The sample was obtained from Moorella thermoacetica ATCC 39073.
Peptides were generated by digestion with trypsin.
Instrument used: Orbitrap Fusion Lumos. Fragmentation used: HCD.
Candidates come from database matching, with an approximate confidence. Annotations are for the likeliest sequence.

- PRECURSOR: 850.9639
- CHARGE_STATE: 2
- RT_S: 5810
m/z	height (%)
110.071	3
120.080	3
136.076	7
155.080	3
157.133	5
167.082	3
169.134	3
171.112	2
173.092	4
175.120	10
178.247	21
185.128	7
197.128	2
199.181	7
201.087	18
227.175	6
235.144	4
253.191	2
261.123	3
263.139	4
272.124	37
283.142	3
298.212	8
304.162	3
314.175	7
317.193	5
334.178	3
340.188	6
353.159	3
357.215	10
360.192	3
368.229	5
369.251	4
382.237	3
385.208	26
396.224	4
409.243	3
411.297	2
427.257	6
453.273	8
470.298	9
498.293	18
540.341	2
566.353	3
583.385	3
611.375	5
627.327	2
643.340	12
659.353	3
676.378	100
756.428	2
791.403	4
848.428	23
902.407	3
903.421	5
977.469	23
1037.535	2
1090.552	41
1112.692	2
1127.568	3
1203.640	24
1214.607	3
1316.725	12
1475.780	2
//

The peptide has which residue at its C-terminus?
Arginine (R).

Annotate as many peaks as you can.
175.120	y(1)
317.193	y(3)
676.378	y(6)
791.403	y(7)
848.428	y(8)
977.469	y(9)
1090.552	y(10)
1203.640	y(11)
1316.725	y(12)
201.087	b(2)
272.124	b(3)
385.208	b(4)
498.293	b(5)
611.375	b(6)
659.353	y(6)-NH3
173.092	a(2)
357.215	a(4)
470.298	a(5)
583.385	a(6)
157.133	int AL-CO
171.112	int VA
185.128	int AL
199.181	int LL-CO
227.175	int LL
235.144	int YV-CO
261.123	int PY
263.139	int YV
298.212	int ALL
334.178	int YVA
360.192	int PYV
411.297	int ALLI
427.257	int EALL
136.076	Y immonium

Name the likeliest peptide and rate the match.
AEALLILEGDPYVAAR
Confidence: 99%
Runners-up: none

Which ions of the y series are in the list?
y1, y3, y6, y7, y8, y9, y10, y11 and y12.

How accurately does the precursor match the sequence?
Error in ppm: -0.7 (calculated m/z 850.9645).

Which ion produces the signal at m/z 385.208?
m/z 385.208, ion b(4), the first 4 residues (AEAL), charge 1+.

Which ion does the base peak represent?
The ion at m/z 676.378 is y(6), corresponding to the last 6 residues (PYVAAR), charge 1+.